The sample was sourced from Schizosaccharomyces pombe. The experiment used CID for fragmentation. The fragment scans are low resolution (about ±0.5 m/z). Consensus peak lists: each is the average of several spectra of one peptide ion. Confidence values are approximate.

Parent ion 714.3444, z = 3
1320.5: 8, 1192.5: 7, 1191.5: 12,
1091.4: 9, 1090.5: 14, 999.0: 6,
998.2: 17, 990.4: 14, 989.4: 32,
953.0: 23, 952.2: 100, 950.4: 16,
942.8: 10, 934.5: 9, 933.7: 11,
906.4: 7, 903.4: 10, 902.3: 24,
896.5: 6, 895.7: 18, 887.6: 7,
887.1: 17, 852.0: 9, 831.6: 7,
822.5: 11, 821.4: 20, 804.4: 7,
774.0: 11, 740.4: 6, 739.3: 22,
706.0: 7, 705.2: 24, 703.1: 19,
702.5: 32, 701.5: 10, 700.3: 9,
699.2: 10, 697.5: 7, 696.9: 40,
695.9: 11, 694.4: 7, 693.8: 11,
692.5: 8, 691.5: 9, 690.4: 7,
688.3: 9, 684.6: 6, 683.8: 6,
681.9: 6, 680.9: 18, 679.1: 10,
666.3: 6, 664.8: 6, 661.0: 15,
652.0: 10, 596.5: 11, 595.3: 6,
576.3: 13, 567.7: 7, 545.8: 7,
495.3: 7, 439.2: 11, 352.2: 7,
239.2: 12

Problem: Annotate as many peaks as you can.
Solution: y_3 439.2, y_4 576.3, y_5 739.3, y_6 902.3, y_7 989.4, y_7^2+ 495.3, y_8 1090.5, y_8^2+ 545.8, y_9 1191.5, y_9^2+ 596.5, y_10 1320.5, y_10^2+ 661.0, y_12^2+ 774.0, y_13^2+ 831.6, y_14^2+ 895.7, y_15^2+ 952.2, y_16^3+ 680.9, b_2 239.2, b_3 352.2, b_5 595.3, b_7 821.4, b_8 950.4, b_14^2+ 852.0, b_15^2+ 933.7, b_16^2+ 998.2, b_6-18 690.4, b_7-17 804.4, b_10-18^2+ 567.7, y_5 M+1 740.4, b_7 M+1 822.5, y_6 M+1 903.4, y_7 M+1 990.4, y_8 M+1 1091.4, y_9 M+1 1192.5

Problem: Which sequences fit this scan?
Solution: THLQDLIETTSYYHYEK (0.99)